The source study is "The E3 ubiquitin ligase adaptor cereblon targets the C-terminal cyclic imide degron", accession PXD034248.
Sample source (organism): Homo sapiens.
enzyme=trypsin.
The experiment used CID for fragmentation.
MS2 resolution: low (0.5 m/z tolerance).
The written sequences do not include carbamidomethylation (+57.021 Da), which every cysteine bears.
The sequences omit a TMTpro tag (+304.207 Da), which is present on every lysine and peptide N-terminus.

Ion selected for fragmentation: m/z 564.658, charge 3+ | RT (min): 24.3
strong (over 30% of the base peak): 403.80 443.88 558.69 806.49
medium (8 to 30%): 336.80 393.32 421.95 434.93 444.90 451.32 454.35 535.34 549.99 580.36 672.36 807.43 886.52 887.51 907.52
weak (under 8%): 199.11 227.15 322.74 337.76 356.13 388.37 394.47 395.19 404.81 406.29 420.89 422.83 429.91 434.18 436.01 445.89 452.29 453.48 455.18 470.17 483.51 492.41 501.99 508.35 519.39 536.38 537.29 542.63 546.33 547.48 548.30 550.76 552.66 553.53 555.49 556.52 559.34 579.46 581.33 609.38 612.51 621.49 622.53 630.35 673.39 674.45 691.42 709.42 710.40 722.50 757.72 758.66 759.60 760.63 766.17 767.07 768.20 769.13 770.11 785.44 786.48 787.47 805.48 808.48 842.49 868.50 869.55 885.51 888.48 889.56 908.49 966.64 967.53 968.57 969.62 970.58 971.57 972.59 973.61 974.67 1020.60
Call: MVHLTPEEK
Assignment confidence: 0.99
Alternatives: -
Modified residues: only the fixed ones; Calculated monoisotopic mass: 1690.9573 Da; Share of listed intensity explained: 73%; Bonds covered: 7 of 8; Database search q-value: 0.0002; Neutral mass: 1690.952 Da
Fragment assignments: 336.80: b3 2+; 393.32: b4 2+; 403.80: y4 2+; 434.93: b5-H2O 2+; 443.88: b5 2+; 451.32: y1; 452.29: y1 isotope; 454.35: y5 2+; 535.34: b2; 536.38: b2 isotope; 558.69: p-H2O 3+; 579.46: y7 2+; 580.36: y2; 581.33: y2 isotope; 621.49: b8 2+; 672.36: b3; 673.39: b3 isotope; 709.42: y3; 710.40: y3 isotope; 785.44: b4; 786.48: b4 isotope; 806.49: y4; 807.43: y4 isotope; 868.50: b5-H2O; 869.55: b5-H2O isotope; 886.52: b5; 887.51: b5 isotope; 907.52: y5; 908.49: y5 isotope